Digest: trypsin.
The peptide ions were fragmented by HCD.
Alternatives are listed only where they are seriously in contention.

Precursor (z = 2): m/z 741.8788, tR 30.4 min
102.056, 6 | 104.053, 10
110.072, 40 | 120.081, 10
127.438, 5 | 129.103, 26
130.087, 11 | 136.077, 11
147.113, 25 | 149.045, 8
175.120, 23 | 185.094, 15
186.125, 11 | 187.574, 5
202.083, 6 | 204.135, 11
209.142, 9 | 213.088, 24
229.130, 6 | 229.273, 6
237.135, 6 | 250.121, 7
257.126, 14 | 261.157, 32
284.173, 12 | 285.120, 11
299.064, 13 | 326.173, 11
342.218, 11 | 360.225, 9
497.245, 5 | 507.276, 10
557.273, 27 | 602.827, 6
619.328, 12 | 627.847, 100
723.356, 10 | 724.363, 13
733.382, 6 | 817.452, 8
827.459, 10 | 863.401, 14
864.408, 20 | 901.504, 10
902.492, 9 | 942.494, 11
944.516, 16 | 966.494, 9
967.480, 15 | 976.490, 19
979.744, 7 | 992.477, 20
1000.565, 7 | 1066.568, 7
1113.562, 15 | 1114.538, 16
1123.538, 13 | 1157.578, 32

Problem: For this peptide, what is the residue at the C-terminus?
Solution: Lysine (K).

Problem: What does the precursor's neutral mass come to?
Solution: In daltons, 1481.743, from (m/z − 1.00728) × 2.

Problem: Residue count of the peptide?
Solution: Length: 15 residues.

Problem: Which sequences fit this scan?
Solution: GAAGIHLEDQMVGGK
Chance of being right: 0.99

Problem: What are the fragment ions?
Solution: Imm-E 102.056, Imm-M 104.053, Imm-H 110.072, y1-H2O 129.103, y1-NH3 130.087, y1 147.113, y2-H2O 186.125, y2 204.135, a4 229.130, b4 257.126, y3 261.157, y4-H2O 342.218, y4 360.225, b6 507.276, y10²⁺ 557.273, y6 619.328, y8 863.401, y9 976.490, b10 992.477, b11 1123.538

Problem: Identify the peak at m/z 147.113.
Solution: It is y1 at m/z 147.113: the last residue (K), charge 1+.

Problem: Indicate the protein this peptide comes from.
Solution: Mitochondrial 2-methylisocitrate lyase ICL2 (ICL2, Q12031), residues 222 to 236.

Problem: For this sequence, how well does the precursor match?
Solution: Computed m/z 741.8721, giving +9.0 ppm error.

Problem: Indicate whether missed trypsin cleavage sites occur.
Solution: None were missed.